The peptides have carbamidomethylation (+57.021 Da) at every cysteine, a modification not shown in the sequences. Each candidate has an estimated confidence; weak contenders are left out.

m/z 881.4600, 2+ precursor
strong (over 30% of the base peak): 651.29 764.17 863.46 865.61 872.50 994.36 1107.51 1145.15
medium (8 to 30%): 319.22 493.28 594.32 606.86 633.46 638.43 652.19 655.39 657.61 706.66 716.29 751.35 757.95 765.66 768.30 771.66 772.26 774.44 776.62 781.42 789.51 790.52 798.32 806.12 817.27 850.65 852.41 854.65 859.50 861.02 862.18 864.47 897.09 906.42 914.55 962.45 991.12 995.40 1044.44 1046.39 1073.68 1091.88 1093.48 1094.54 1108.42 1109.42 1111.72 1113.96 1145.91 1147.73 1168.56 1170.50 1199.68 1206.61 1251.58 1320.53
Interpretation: VDVQNVLETLGTGFGGR
Conf.: very high, 99%
Alternative assignments: none
Formula: C76H124N22O26
Theoretical neutral mass: 1760.9057 Da
Precursor error: -0.2 ppm
Explained intensity: 43%
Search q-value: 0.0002
Protein: galactinol--sucrose galactosyltransferase (KP509_09G043500, A0A8T2U496)
Taxon: Ceratopteris richardii
Order taken from the database: V1-D2, V3-Q4, G13-R17
Labelled peaks: y5 = 493.28, y6 = 594.32, y7 = 651.29, y7 M+1 = 652.19, b6 = 655.39, b7-17 = 751.35, y8 = 764.17, b7 = 768.30, y15^2+ = 774.44, y9 = 865.61, p-18^2+ = 872.50, y10 = 994.36, y10 M+1 = 995.40, b10-18 = 1093.48, y11 = 1107.51, y11 M+1 = 1108.42, b10 = 1111.72, b11 = 1168.56, y12 = 1206.61, b12-18 = 1251.58, y13 = 1320.53

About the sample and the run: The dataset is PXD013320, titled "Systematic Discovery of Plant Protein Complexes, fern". Material from Ceratopteris richardii was analysed. The sample: run type: fraction series; material: frond extract; extract: native extract, size exclusion chromatography. Proteins were digested with trypsin. What were the spectra measured on? Orbitrap Fusion. Fragment masses are of low resolution, good to about 0.5 m/z.